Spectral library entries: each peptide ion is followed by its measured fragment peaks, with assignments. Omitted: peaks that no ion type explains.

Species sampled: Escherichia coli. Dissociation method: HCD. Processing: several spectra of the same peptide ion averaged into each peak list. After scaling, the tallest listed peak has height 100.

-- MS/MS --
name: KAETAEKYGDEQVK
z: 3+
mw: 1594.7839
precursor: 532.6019
mz Abundance ion
129.102 100 y1-H2O
130.086 14 y1-NH3
136.076 27 immonium Y
147.113 24 y1
183.112 6 b2-NH3
246.181 6 y2
311.171 3 b3-H2O
483.749 4 y8^2
492.243 5 internal AEKY
501.270 4 b5
503.283 8 y4
526.926 14 precursor-NH3^3
583.787 3 y10^2
612.294 3 b6-H2O
618.310 5 y5
630.308 10 b6
634.312 9 y11^2
675.332 31 y6
698.833 7 y12^2
734.349 19 y13^2
758.402 6 b7
838.392 31 y7
966.492 7 y8
Assignment confidence: high, 99%

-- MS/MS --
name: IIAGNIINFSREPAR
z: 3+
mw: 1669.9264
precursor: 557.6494
mz Abundance ion
101.072 2 internal AG-CO
102.055 2 immonium E
112.087 2 immonium R-NH3
120.081 3 immonium F
129.066 3 internal AG
141.103 1 internal PA-CO
157.134 3 internal IA-CO
169.098 1 internal PA
172.072 2 internal GN
175.120 14 y1
185.129 2 internal IA
199.181 47 a2
227.176 13 b2
242.151 2 internal IAG
243.110 10 internal AGN
285.157 2 internal GNI
326.183 1 y3-NH3
343.210 12 y3
472.253 2 y4
488.752 2 y8^2
545.295 6 y9^2
601.837 3 y10^2
658.859 4 y11^2
687.369 18 y12^2
698.357 3 y6-NH3
713.884 2 y13-H2O^2
714.378 6 y13-NH3^2
722.888 100 y13^2
779.430 16 y14^2
845.429 3 y7-NH3
959.474 8 y8-NH3
1072.555 6 y9-NH3
Assignment confidence: high, 99%